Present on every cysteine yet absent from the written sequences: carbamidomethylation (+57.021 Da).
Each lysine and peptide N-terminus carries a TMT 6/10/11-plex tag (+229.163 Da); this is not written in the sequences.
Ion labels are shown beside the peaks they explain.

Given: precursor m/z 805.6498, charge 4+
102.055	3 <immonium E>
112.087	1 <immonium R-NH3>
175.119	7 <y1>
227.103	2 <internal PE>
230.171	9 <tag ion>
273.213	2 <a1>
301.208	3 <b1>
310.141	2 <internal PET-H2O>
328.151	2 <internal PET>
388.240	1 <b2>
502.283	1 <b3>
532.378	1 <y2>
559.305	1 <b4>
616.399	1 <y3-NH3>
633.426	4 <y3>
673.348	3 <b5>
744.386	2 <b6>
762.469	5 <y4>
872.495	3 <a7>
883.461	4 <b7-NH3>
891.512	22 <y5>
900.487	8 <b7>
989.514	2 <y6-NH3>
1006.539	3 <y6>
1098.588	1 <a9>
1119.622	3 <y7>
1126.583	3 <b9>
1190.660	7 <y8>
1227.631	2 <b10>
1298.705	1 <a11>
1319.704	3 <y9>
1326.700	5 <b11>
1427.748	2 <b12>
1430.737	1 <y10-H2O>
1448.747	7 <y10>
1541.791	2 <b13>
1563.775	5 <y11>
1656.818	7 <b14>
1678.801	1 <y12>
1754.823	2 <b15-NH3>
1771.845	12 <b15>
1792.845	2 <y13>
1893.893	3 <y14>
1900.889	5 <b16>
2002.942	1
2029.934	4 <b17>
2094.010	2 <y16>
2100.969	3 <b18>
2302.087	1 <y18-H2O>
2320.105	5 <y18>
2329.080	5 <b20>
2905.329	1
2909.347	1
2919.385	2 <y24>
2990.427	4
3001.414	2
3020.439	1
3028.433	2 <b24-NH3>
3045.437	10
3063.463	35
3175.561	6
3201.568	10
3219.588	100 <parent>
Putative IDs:
* ASNGNARPETVTNDDEEALDEETKR | high
PTMs: only the fixed ones | Chemical formula: C125[13C]8H217N37[15N]2O53 | Precursor mass error: +0.2 ppm | Explained intensity: 80% | Bonds covered: 23 of 24 | Protein match: RNA-binding protein 25 (RBM25, P49756) | Taxon: Homo sapiens | Measured neutral mass: 3218.570 Da

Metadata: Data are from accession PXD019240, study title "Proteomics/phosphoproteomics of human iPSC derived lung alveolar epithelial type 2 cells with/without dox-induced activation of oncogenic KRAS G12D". The specimen is from Homo sapiens. The digestion used trypsin. These spectra were measured on Q Exactive HF-X. Note that fragments of known charge are reported as if singly charged.